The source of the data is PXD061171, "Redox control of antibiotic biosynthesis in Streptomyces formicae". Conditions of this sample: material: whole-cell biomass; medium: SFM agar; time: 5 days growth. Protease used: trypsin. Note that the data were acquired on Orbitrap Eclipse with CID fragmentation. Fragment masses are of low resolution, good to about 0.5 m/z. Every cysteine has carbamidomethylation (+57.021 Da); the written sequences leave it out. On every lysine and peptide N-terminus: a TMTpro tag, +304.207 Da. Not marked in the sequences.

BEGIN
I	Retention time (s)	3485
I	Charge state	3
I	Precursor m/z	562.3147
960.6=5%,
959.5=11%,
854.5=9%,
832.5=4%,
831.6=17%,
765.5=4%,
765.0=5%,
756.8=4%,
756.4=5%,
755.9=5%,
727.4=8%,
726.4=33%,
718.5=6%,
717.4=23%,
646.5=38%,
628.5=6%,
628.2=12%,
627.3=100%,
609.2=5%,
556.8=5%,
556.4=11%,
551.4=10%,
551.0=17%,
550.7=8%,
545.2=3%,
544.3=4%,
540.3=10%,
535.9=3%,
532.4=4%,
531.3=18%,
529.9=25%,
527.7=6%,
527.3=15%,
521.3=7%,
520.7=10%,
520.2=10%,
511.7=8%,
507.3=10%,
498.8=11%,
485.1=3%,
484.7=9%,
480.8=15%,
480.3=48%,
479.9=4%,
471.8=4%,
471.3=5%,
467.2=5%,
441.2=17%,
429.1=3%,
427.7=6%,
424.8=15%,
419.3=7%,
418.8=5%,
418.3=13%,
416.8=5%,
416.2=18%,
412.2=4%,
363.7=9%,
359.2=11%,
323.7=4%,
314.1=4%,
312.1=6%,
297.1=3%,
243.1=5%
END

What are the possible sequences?
LIDANQVSVEHR 99%

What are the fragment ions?
312.1 -> y2 | 314.1 -> y5 2+ | 359.2 -> b4 2+ | 363.7 -> y6 2+ | 418.3 -> b1 | 427.7 -> y7 2+ | 441.2 -> y3 | 471.3 -> b6-H2O 2+ | 480.3 -> b6 2+ | 484.7 -> y8 2+ | 520.2 -> y9 2+ | 529.9 -> b7 2+ | 531.3 -> b2 | 532.4 -> b2 M+1 | 540.3 -> y4 | 556.4 -> precursor-H2O 3+ | 627.3 -> y5 | 628.2 -> y5 M+1 | 646.5 -> b3 | 717.4 -> b4 | 718.5 -> b4 M+1 | 726.4 -> y6 | 727.4 -> y6 M+1 | 755.9 -> b11 2+ | 831.6 -> b5 | 832.5 -> b5 M+1 | 854.5 -> y7 | 959.5 -> b6 | 960.6 -> b6 M+1

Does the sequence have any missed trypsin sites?
None present.

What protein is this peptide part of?
Aminopeptidase (KY5_1803c, A0A291Q4Z8), residues 120 to 131.